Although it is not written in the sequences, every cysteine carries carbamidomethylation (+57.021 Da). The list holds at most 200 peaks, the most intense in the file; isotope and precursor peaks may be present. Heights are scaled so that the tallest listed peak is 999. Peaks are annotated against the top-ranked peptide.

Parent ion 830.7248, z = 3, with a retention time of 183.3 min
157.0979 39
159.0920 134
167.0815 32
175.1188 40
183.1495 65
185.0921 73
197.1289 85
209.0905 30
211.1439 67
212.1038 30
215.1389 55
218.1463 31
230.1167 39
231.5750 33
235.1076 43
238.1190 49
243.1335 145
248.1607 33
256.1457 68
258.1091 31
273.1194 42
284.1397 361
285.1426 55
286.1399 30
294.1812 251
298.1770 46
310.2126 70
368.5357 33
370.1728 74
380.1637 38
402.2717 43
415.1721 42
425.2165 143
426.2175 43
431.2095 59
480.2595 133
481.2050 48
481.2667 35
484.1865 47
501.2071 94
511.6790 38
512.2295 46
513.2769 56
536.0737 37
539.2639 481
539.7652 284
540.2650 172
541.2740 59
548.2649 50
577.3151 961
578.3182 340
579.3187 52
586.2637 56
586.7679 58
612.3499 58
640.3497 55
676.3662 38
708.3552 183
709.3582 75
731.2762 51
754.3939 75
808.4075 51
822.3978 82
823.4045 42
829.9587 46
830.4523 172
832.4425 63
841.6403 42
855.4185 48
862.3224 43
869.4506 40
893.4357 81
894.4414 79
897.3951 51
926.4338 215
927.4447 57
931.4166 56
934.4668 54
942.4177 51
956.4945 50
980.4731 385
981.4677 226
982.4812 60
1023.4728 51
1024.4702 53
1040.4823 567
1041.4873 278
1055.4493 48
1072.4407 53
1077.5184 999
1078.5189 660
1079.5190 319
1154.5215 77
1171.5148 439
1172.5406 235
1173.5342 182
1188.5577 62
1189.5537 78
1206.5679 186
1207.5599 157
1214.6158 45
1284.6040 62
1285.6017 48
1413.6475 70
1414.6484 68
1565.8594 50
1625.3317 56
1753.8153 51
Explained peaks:
1077.52  y9
577.32  y4
1078.52  y9 M+1
1040.48  b10
539.26  y9^2
1171.51  b11
980.47  y8
284.14  internal-PW
578.32  y4 M+1
1079.52  y9 M+2
539.77  y9^2 M+1
1041.49  b10 M+1
294.18  y2
981.47  y8 M+1
926.43  b9
1206.57  y10
708.36  y5
540.27  y9^2 M+2
243.13  internal-LE
159.09  immonium W
480.26  y3
197.13  b2
822.40  y6
893.44  y7
894.44  y7 M+1
1189.55  y10-H2O M+1
754.39  b7
709.36  y5 M+1
370.17  internal-PSAN
185.09  internal-PS
1413.65  b13
310.21  b3
1414.65  b13 M+1
256.15  internal-PW-CO
211.14  internal-PI
183.15  internal-PI-CO
1188.56  y10-H2O
1284.60  b12
431.21  internal-PWF
541.27  internal-PISGW
612.35  a6
927.44  b9 M+1
285.14  internal-PW M+1
640.35  b6
215.14  internal-LE-CO
579.32  y4 M+2
1285.60  b12 M+1
298.18  internal-PIS
823.40  y6 M+1
415.17  internal-GWNG
273.12  internal-SAN
157.10  internal-PS-CO
481.27  y3 M+1
167.08  internal-PS-H2O
Suggested sequence: VPISGWNGDNMLEPSANMPWFK (prob. 98%)
Modifications: none | Molecular formula: C113H164N28O32S2 | Calculated monoisotopic mass: 2489.1508 Da | Explained intensity: 75% | Bond coverage: 16 of 21 | Observed mass: 2489.153 Da

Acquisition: The biological source of the sample is Homo sapiens. Sample conditions: strain: HEK-293; material: cells; method: Q Exactive shotgun LC-MS/MS. Fragmentation | HCD.